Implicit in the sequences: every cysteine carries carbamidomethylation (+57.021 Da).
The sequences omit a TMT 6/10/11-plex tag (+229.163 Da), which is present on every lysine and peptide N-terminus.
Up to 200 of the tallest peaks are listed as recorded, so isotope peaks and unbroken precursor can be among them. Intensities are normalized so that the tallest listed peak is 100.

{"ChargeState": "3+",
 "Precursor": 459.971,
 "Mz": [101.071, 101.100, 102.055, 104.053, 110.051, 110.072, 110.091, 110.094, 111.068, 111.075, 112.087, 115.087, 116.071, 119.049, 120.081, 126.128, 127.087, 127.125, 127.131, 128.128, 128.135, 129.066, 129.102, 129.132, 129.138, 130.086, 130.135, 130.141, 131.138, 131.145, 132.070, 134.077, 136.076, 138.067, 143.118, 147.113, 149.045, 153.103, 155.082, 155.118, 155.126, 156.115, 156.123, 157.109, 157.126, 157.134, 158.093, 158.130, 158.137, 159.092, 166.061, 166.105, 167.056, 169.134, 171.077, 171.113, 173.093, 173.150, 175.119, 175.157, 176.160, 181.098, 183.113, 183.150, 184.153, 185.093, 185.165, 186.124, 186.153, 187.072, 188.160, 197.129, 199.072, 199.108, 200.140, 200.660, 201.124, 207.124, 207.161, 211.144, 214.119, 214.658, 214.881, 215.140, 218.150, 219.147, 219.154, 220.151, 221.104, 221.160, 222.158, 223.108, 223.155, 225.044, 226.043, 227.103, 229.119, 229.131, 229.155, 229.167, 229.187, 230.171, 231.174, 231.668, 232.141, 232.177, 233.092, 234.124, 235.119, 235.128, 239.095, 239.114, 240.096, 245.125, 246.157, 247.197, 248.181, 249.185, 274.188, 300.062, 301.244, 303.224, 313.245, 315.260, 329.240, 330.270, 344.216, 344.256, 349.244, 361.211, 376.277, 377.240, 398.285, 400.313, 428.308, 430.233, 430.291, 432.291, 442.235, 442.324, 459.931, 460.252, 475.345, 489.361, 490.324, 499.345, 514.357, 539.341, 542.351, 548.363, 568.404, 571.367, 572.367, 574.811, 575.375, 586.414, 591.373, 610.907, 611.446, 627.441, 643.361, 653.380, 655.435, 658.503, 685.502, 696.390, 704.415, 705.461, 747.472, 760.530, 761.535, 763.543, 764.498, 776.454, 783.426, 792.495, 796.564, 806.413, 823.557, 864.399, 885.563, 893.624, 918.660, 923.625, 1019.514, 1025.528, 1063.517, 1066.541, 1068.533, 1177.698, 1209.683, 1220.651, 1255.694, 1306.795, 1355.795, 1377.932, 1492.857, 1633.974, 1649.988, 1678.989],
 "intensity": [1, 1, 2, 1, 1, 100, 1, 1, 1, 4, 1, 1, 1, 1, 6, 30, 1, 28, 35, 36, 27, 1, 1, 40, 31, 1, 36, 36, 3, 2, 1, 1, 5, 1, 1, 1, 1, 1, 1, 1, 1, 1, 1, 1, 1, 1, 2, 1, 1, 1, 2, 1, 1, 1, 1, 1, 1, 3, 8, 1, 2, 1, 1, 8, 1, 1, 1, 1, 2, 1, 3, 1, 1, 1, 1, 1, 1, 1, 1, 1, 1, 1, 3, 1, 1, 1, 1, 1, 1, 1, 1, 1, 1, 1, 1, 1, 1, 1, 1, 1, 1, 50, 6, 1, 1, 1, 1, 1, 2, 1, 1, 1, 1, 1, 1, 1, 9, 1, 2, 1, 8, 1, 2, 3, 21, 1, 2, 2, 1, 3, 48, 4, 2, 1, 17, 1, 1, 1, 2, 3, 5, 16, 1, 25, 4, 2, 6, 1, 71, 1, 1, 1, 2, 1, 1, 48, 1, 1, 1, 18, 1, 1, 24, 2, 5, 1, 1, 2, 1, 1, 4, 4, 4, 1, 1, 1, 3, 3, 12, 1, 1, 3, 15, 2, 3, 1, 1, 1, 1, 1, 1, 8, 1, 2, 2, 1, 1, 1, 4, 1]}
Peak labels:
ion	m/z
y(1) +K	376.277
y(2) +L	489.361
y(3) +P	586.414
b(1) +V	329.240
b(2) +V	428.308
b(3) +N	542.351
b(4) +L	655.435
b(5) +H	792.495
y(3)-H2O	568.404
y(4)-H2O	705.461
a(1)	301.244
a(2)	400.313
a(3)	514.357
a(4)	627.441
a(5)	764.498
int. PL-CO	183.150
int. VN-CO	186.124
int. HP-CO	207.124
int. PL	211.144
int. VN	214.119
int. HP	235.119
Imm-H	110.072
intact tag	230.171
reporter	126.128
reporter	127.125
reporter	127.131
reporter	128.128
reporter	128.135
reporter	129.132
reporter	129.138
reporter	130.135
reporter	130.141
reporter	131.138
reporter	131.145
int. PL-CO isotope	184.153
intact tag isotope	231.174
intact tag 2nd isotope	232.177
Candidate sequences: {"VVNLHPLK": 0.99}
Modified residues: only the fixed ones
Molecular formula: C59[13C]8H114N14[15N]2O14
Calculated monoisotopic mass: 1376.8910 Da
Backbone bonds with an ion: 7 of 7
Species: Homo sapiens
Measured neutral mass: 1376.891 Da
Order not shown by the fragments: none

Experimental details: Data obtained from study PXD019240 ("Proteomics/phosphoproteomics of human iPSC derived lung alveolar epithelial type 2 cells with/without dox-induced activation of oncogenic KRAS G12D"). Sampled organism(s): Homo sapiens. Sample conditions: strain: iPSC line with NKX2-1 GFP and SFTPC tdTomato reporters; material: iPSC-derived alveolar epithelial type 2 cells; genotype: doxycycline-inducible KRAS G12D in AAVS1; extract: whole proteome; tmt mix: doxycycline vs vehicle. The sample was digested using trypsin. Measurements were performed with Q Exactive HF-X as the instrument. These are deconvoluted peaks, so an ion of higher charge, the precursor included, can appear at its 1+ m/z.